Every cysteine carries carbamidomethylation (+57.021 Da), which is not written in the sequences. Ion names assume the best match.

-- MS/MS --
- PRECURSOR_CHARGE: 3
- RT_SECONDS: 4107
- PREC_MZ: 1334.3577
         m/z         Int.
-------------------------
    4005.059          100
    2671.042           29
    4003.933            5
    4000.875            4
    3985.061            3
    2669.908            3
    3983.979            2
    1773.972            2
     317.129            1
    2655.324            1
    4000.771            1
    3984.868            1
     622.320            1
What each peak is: 317.129 = b3+, 622.320 = b12++, 2655.324 = b25+
Best hit: GQMVKPFEAAALNLQEGEISDPIESEFGYHIIQLVK, probability 60%

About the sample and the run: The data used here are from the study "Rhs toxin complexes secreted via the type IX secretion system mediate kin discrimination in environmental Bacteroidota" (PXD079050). Sample: Chryseobacterium nematophagum. Experimental condition: material: culture supernatant (secreted proteins); time: overnight culture; extract: TCA precipitation. The digesting enzyme was trypsin. Which instrument? timsTOF HT.